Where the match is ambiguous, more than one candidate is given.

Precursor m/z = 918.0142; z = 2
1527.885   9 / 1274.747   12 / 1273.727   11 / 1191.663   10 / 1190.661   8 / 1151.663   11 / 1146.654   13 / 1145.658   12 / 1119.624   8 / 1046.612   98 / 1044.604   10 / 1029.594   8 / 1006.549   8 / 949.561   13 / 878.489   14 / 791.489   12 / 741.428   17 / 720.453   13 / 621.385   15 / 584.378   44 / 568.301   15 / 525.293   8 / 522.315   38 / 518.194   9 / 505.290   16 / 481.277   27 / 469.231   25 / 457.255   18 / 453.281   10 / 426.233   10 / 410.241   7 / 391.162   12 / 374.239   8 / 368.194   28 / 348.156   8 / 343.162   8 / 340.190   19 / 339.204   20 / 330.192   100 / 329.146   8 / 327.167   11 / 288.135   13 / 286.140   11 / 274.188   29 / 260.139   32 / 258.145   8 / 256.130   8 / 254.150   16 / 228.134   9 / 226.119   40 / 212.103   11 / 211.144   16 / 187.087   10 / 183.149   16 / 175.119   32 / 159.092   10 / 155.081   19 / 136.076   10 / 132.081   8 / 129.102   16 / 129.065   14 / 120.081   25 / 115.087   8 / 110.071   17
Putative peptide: EAFALLALQHPVAGELR, 0.90
Modified residues: none | Formula: C84H135N23O23 | Precursor error: +2.0 ppm | Bond coverage: 8 of 16 | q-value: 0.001 | Taxon: Mycobacterium tuberculosis | Order not fixed by the main ion series: E1-F3, A4-L6, V12-L16
Assigned peaks:
1527.885   9 "unassigned" / 1274.747   12 "unassigned" / 1273.727   11 "unassigned" / 1191.663   10 "b11" / 1190.661   8 "y11" / 1151.663   11 "unassigned" / 1146.654   13 "unassigned" / 1145.658   12 "unassigned" / 1119.624   8 "y10" / 1046.612   98 "unassigned" / 1044.604   10 "unassigned" / 1029.594   8 "unassigned" / 1006.549   8 "y9" / 949.561   13 "unassigned" / 878.489   14 "y8" / 791.489   12 "unassigned" / 741.428   17 "y7" / 720.453   13 "unassigned" / 621.385   15 "unassigned" / 584.378   44 "unassigned" / 568.301   15 "unassigned" / 525.293   8 "unassigned" / 522.315   38 "unassigned" / 518.194   9 "unassigned" / 505.290   16 "unassigned" / 481.277   27 "unassigned" / 469.231   25 "unassigned" / 457.255   18 "unassigned" / 453.281   10 "unassigned" / 426.233   10 "unassigned" / 410.241   7 "unassigned" / 391.162   12 "unassigned" / 374.239   8 "unassigned" / 368.194   28 "unassigned" / 348.156   8 "b3" / 343.162   8 "unassigned" / 340.190   19 "unassigned" / 339.204   20 "unassigned" / 330.192   100 "unassigned" / 329.146   8 "unassigned" / 327.167   11 "unassigned" / 288.135   13 "unassigned" / 286.140   11 "unassigned" / 274.188   29 "unassigned" / 260.139   32 "unassigned" / 258.145   8 "unassigned" / 256.130   8 "unassigned" / 254.150   16 "unassigned" / 228.134   9 "unassigned" / 226.119   40 "unassigned" / 212.103   11 "unassigned" / 211.144   16 "unassigned" / 187.087   10 "unassigned" / 183.149   16 "unassigned" / 175.119   32 "y1" / 159.092   10 "unassigned" / 155.081   19 "unassigned" / 136.076   10 "unassigned" / 132.081   8 "unassigned" / 129.102   16 "unassigned" / 129.065   14 "unassigned" / 120.081   25 "imm. F" / 115.087   8 "unassigned" / 110.071   17 "imm. H"

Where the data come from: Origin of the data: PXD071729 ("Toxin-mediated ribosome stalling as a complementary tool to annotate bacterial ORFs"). This sample is of Mycobacterium tuberculosis H37Rv origin. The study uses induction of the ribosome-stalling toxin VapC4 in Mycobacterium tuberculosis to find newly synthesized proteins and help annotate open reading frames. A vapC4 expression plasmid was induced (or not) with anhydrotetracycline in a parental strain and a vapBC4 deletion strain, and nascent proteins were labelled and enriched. The proteins were cleaved with trypsin. Spectra were acquired on Orbitrap Eclipse.